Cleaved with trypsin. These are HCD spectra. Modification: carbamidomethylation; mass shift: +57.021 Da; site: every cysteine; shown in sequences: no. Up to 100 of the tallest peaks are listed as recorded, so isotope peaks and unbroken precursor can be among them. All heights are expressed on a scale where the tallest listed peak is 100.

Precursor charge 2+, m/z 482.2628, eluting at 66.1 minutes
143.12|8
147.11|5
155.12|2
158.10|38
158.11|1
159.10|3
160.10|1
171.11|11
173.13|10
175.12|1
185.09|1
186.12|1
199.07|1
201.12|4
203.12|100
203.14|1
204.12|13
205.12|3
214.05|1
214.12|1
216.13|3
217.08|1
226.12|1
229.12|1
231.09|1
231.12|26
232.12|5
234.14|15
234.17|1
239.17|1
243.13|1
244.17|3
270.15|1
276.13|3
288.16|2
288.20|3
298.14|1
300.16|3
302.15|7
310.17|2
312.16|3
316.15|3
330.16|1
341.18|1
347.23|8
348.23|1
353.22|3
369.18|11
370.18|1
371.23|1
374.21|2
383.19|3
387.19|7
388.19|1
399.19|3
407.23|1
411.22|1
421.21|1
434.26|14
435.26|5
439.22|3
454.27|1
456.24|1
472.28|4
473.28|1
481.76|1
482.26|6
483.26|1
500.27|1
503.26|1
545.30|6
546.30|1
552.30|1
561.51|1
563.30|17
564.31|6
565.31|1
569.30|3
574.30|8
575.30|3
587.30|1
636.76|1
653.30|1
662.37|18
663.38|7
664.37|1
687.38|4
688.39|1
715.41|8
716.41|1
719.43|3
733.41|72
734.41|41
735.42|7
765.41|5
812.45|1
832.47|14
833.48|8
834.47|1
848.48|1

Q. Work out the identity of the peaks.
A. 143.12 [int. VA-CO]; 147.11 [y1]; 171.11 [int. VA]; 173.13 [int. SL-CO]; 199.07 [int. ES-H2O]; 201.12 [int. SL]; 203.12 [a2]; 204.12 [a2 isotope]; 216.13 [y2-H2O]; 217.08 [int. ES]; 229.12 [int. VE]; 231.12 [b2]; 232.12 [b2 isotope]; 234.14 [y2]; 288.16 [int. SLS]; 298.14 [int. VES-H2O]; 300.16 [int. AVE]; 302.15 [b3]; 312.16 [int. ESL-H2O]; 316.15 [int. VES]; 330.16 [int. ESL]; 347.23 [y3]; 348.23 [y3 isotope]; 387.19 [int. AVES]; 388.19 [int. AVES isotope]; 434.26 [y4]; 435.26 [y4 isotope]; 482.26 [parent 2+]; 545.30 [y5-H2O]; 546.30 [y5-H2O isotope]; 563.30 [y5]; 564.31 [y5 isotope]; 565.31 [y5 2nd isotope]; 662.37 [y6]; 663.38 [y6 isotope]; 664.37 [y6 2nd isotope]; 733.41 [y7]; 734.41 [y7 isotope]; 735.42 [y7 2nd isotope]; 832.47 [y8]; 833.48 [y8 isotope]

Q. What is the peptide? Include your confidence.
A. MVAVESLSK
Reliability: confident, 99%

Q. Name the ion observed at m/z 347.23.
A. m/z 347.23 is labelled y3, which refers to the last 3 residues (LSK), charge 1+.

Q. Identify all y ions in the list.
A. y1, y2, y3, y4, y5, y6, y7 and y8.

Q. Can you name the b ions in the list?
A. b2 and b3.

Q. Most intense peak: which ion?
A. The peak at m/z 203.12 is a2: the first 2 residues (MV), charge 1+, minus CO.